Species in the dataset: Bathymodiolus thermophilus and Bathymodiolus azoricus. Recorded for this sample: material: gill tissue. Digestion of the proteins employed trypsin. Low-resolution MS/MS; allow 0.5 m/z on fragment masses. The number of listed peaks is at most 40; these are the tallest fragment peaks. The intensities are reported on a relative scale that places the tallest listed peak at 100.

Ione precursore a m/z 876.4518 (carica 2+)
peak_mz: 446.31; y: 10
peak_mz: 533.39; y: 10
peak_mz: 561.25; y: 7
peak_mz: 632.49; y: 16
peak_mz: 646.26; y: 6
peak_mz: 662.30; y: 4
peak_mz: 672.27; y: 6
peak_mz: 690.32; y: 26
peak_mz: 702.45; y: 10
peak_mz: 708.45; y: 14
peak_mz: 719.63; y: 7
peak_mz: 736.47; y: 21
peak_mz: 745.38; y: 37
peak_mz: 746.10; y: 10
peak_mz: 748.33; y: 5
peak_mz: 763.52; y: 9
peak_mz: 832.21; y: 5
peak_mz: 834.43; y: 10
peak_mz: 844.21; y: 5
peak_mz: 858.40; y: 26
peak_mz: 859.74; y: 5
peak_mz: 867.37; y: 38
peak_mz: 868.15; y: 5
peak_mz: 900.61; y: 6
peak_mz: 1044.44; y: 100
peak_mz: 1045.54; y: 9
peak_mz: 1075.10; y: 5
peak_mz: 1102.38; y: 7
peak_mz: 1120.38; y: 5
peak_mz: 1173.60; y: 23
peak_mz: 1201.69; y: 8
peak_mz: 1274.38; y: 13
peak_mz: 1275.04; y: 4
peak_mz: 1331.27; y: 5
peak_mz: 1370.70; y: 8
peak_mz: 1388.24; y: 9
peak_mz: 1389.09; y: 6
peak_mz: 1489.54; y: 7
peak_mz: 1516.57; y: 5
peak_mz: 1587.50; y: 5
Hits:
1. YVTGGTEPIAMVSDLAK [99%]
Mods: none | Chemical formula: C77H126N18O26S | Monoisotopic mass: 1750.8811 Da | Mass error: +4.5 ppm | Share of listed intensity explained: 71% | Backbone bonds with an ion: 8 of 16 | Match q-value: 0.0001 | Neutral mass: 1750.889 Da
Explained peaks: 1044.44 (y10), 867.37 (precursor-H2O++), 745.38 (y15++), 690.32 (b7-H2O), 1173.60 (y11), 736.47 (y15-H2O++), 632.49 (y6), 708.45 (b7), 834.43 (y8), 446.31 (y4), 533.39 (y5), 763.52 (y7), 1045.54 (y10 iso1), 1201.69 (b12-H2O), 1370.70 (y14-H2O), 1102.38 (b11-H2O), 561.25 (b6-H2O), 900.61 (b9-H2O), 1120.38 (b11), 1516.57 (b15-H2O)